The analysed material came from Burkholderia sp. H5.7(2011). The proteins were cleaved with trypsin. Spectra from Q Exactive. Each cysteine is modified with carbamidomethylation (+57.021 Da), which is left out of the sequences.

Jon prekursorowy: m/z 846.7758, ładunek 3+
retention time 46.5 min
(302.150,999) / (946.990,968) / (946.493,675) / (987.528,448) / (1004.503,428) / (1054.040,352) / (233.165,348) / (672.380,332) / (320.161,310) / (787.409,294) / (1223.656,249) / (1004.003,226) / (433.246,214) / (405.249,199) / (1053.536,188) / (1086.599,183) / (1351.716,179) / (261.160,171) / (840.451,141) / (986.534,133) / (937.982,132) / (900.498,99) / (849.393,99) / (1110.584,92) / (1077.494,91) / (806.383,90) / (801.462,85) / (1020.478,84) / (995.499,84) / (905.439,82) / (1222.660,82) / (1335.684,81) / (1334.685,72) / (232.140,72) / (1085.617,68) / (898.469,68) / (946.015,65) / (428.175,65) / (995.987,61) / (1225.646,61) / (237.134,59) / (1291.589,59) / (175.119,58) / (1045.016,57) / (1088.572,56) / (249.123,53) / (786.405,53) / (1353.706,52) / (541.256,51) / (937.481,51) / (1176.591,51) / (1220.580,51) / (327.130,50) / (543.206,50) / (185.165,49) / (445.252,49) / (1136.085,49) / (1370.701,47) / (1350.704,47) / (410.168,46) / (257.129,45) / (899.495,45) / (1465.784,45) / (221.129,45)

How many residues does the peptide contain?
It contains 23 residues.

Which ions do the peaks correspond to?
175.119 (y1) | 232.140 (y2) | 445.252 (y4) | 672.380 (y6) | 787.409 (y7) | 900.498 (y8) | 987.528 (y9) | 1086.599 (y10) | 1223.656 (y11) | 1351.716 (y12) | 840.451 (y15^2) | 946.493 (y17^2) | 1004.003 (y18^2) | 1053.536 (y19^2) | 320.161 (b3) | 433.246 (b4) | 1334.685 (y12-NH3) | 937.481 (y17-H2O^2) | 937.982 (y17-NH3^2) | 995.499 (y18-NH3^2) | 1045.016 (y19-NH3^2) | 302.150 (b3-H2O) | 405.249 (a4) | 221.129 (int TF-CO) | 233.165 (int FI-CO) | 237.134 (int HV) | 249.123 (int TF) | 261.160 (int FI) | 327.130 (int PDN) | 946.990 (y17^2+i) | 1004.503 (y18^2+i) | 1054.040 (y19^2+i) | 1335.684 (y12-NH3+i)

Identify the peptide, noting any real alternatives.
ATFIVDPDNTIQHVSIN(deam)NLNVGR
Confidence in the match: confident

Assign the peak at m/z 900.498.
At m/z 900.498 the ion is y8, which denotes the last 8 residues (INNLNVGR), charge 1+.

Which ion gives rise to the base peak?
The ion at m/z 302.150 is b3-H2O, corresponding to the first 3 residues (ATF), charge 1+ after loss of water.